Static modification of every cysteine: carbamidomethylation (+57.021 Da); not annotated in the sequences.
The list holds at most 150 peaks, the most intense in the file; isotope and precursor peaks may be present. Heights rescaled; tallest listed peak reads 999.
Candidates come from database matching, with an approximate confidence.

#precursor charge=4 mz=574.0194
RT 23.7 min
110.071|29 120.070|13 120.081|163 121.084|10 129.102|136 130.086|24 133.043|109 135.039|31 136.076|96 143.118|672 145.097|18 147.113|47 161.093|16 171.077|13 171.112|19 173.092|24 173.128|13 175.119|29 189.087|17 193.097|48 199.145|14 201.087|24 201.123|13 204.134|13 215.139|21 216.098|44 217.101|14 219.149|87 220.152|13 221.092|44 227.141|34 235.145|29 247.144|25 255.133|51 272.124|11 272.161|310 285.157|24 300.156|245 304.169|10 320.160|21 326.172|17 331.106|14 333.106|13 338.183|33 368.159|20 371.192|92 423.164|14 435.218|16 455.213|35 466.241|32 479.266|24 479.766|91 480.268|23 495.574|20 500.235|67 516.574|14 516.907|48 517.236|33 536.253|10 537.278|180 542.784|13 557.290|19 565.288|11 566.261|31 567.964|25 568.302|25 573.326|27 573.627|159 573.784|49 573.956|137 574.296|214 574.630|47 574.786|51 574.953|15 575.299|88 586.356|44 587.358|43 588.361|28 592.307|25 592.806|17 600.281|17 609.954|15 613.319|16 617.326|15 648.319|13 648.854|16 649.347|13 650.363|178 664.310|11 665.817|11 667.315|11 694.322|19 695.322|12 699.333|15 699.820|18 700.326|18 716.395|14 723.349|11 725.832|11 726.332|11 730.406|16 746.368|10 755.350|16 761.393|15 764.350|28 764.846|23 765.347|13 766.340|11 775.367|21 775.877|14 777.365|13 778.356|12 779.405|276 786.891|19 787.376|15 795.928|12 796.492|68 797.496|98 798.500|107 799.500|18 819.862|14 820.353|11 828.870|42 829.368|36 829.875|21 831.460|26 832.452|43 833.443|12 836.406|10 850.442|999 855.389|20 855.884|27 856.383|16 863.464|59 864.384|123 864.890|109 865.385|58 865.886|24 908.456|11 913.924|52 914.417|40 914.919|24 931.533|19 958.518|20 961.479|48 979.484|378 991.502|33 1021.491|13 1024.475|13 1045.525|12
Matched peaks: immonium H 110.071, immonium F 120.081, immonium F iso1 121.084, y1-H2O 129.102, y1-NH3 130.086, immonium Y 136.076, y1 147.113, a2 219.149, a2 iso1 220.152, b2 247.144, b3 304.169, y4 435.218, y5 566.261, y6 694.322, y6 iso1 695.322, y12^2 699.820, y12^2 iso1 700.326, y13-H2O^2 755.350, y13^2 764.350, y13^2 iso1 764.846, y13^2 iso2 765.347, y14-H2O^2 819.862, y14-NH3^2 820.353, y14^2 828.870, y14^2 iso1 829.368, y14^2 iso2 829.875, b15-H2O^2 855.389, b15-NH3^2 855.884, b15-NH3^2 iso1 856.383, y15^2 864.384, y15^2 iso1 864.890, y15^2 iso2 865.385, y15^2 iso3 865.886, y8 908.456, y16^2 913.924, y9 1045.525
Rank 1: VFGYVAEESEHHTLQMSSNK
Confidence: probable, 90%
Calculated mass: 2292.0481 Da
Error: +0.2 ppm
Intensity explained: 18%
Backbone bonds with an ion: 13 of 19
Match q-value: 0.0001
Neutral mass: 2292.048 Da

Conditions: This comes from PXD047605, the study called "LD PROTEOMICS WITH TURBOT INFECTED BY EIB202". Taxonomy: Scophthalmus maximus. Sample conditions: material: liver lipid droplets; time: 48 hours post-injection; treatment: PBS injection (control). Cleaved with trypsin. Instrument = Q Exactive HF; fragmentation = HCD.